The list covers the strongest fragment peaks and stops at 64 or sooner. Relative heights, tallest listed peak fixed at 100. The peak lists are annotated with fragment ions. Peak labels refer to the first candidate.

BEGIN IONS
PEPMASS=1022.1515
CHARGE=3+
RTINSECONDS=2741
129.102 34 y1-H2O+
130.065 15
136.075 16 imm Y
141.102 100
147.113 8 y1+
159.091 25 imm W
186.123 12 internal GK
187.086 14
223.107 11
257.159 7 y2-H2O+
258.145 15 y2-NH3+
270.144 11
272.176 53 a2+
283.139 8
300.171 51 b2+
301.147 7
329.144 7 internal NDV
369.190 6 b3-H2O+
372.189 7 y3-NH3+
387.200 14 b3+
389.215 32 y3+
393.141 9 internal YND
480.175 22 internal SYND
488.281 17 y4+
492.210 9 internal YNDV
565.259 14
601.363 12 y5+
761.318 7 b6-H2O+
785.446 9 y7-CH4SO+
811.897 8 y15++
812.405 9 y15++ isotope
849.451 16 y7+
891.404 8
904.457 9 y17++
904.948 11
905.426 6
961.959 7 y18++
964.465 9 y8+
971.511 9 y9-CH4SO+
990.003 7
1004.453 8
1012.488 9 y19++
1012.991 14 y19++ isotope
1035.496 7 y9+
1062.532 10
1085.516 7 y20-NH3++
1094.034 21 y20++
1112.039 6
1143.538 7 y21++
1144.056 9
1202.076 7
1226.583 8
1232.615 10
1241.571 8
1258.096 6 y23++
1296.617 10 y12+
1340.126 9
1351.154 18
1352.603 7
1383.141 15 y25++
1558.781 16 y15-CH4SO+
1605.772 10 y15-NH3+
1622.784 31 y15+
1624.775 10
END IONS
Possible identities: {"IWSYNDVYTDGKPTQGGFADTM[+15.9949]IVNQK": "confident, 99%"}
Mods: oxidation on M22; Chemical formula: C136H202N34O45S; Error: +1.4 ppm; Explained intensity: 65%; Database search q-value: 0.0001; Precursor neutral mass: 3063.433 Da

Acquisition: Sampled organism(s): Arabidopsis thaliana. The study examines how Rubisco large subunit (RbcL) in Arabidopsis is processed at its N-terminus by chloroplast aminopeptidases (MetAP1C, AMPP2) and the acetyltransferase GNAT7. It asks how disrupting this pathway affects Rubisco assembly, stimulation and stability. This dataset is a quantitative proteome analysis related to AMPP2. Cleaved with trypsin. Acquired on Orbitrap Exploris 480 with HCD.